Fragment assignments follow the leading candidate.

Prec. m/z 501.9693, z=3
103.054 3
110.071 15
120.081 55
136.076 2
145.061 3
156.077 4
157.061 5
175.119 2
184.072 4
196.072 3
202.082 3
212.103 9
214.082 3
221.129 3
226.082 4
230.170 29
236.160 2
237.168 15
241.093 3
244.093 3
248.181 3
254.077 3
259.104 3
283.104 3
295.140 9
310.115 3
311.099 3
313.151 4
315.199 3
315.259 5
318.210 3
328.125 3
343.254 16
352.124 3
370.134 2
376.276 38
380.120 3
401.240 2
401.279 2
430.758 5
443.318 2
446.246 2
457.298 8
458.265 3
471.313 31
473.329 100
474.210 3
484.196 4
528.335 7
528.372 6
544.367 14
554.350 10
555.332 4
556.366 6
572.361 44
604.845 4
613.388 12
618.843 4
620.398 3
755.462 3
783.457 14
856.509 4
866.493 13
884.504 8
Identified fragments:
ion	m/z
y1	376.276
y2	473.329
y2^2+	237.168
y3	620.398
b1	343.254
b2	471.313
b3	572.361
b5	783.457
b6	884.504
y6-NH3^2+	458.265
b3-H2O	554.350
b3-NH3	555.332
b6-H2O	866.493
a1	315.259
a2	443.318
a3	544.367
a5	755.462
a6	856.509
int. PN	212.103
int. TPN-H2O	295.140
int. TPN	313.151
immonium F	120.081
cleaved tag	230.170
Possible identities:
  (tmt)-LQTPNTFPK(tmt)	confident
Precursor mass error: -0.1 ppm
Bonds covered: 7 of 8
Protein match: Nucleolar and coiled-body phosphoprotein 1 (NOLC1, Q14978)
Residues: 605-613
Protein's organism: Homo sapiens
Measured neutral mass: 1502.886 Da
Order not fixed by the main ion series: P4-N5

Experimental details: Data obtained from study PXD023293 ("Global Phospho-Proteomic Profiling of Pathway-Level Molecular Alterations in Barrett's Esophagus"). Material from Homo sapiens was analysed. Conditions of this sample: material: esophageal biopsy; multiplexed: Barrett's esophagus, paired adjacent normal and non-Barrett's control biopsies. Digestion enzyme: trypsin. Spectra were acquired on Q Exactive HF-X. Charge deconvolution was applied to those fragments whose charge was readable.